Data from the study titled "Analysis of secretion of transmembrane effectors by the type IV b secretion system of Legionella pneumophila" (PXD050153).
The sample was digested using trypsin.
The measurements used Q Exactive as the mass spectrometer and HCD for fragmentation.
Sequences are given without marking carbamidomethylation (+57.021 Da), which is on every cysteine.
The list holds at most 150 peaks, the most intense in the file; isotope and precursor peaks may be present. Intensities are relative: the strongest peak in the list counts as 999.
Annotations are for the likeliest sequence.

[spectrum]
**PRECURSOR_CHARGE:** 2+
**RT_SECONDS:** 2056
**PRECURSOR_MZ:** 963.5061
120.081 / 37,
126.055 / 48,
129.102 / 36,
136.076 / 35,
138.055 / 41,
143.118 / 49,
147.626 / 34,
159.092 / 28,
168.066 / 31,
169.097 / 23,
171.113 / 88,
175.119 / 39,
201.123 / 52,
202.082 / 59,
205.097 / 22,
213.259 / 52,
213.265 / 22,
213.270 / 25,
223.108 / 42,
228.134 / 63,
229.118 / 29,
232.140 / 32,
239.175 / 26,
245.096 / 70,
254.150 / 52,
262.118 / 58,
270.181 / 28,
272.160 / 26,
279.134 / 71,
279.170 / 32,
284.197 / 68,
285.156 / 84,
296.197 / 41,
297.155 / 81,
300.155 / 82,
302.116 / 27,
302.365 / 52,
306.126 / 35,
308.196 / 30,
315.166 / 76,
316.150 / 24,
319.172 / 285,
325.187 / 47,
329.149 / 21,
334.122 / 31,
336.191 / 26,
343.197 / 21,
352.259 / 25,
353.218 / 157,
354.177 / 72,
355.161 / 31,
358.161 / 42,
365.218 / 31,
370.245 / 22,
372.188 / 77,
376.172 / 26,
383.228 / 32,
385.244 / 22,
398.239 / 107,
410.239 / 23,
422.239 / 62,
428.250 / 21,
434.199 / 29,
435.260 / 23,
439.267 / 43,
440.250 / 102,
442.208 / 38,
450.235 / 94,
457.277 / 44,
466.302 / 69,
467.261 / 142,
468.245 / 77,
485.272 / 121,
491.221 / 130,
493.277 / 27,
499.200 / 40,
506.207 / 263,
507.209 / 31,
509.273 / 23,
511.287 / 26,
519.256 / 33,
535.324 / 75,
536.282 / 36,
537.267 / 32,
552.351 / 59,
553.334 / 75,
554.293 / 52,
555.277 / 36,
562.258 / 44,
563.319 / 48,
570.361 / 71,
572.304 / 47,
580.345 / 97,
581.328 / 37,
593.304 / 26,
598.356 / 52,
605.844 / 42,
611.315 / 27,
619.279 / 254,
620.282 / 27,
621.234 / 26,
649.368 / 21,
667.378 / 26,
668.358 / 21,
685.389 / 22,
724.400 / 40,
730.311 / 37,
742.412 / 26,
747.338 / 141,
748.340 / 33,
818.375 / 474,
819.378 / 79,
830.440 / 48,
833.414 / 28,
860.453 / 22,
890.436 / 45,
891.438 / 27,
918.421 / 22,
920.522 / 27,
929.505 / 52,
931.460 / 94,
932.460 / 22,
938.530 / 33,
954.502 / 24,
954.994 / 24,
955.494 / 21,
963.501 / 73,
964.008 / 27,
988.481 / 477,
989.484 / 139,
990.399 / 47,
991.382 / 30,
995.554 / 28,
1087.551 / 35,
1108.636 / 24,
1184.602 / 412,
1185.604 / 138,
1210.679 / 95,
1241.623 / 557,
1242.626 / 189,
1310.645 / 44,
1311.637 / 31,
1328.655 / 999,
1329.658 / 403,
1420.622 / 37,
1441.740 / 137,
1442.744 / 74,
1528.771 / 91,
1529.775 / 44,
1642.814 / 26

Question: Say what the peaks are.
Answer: 175.119 = y1 +R; 232.140 = y2 +G; 319.172 = y3 +S; 434.199 = y4 +D; 491.221 = y5 +G; 562.258 = y6 +A; 619.279 = y7 +G; 747.338 = y8 +Q; 818.375 = y9 +A; 931.460 = y10 +I; 988.481 = y11 +G; 1087.551 = y12 +V; 1184.602 = y13 +P; 1241.623 = y14 +G; 1328.655 = y15 +S; 1441.740 = y16 +I; 1528.771 = y17 +S; 1642.814 = y18 +N; 171.113 = b2 +LG; 284.197 = b3 +L; 398.239 = b4 +N; 485.272 = b5 +S; 598.356 = b6 +I; 685.389 = b7 +S; 742.412 = b8 +G; 938.530 = b10 +PV; 995.554 = b11 +G; 1108.636 = b12 +I; 730.311 = y8-NH3; 1310.645 = y15-H2O; 467.261 = b5-H2O; 468.245 = b5-NH3; 580.345 = b6-H2O; 581.328 = b6-NH3; 667.378 = b7-H2O; 668.358 = b7-NH3; 724.400 = b8-H2O; 920.522 = b10-H2O; 143.118 = a2; 370.245 = a4; 457.277 = a5; 570.361 = a6; 954.502 = prec-H2O++; 963.501 = prec++; 201.123 = int. SI; 202.082 = int. NS; 228.134 = int. LN; 254.150 = int. GPV; 270.181 = int. VGI; 285.156 = int. GLN; 297.155 = int. LNS-H2O; 315.166 = int. LNS; 372.188 = int. GLNS; 428.250 = int. LNSI; 620.282 = y7 13C; 748.340 = y8 13C; 819.378 = y9 13C; 932.460 = y10 13C; 964.008 = prec++ 13C; 989.484 = y11 13C; 1185.604 = y13 13C; 1242.626 = y14 13C; 1311.637 = y15-H2O 13C; 1329.658 = y15 13C; 1442.744 = y16 13C; 1529.775 = y17 13C

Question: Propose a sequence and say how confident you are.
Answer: LGLNSISGPVGIAQGAGDSGR
Est. probability: 0.99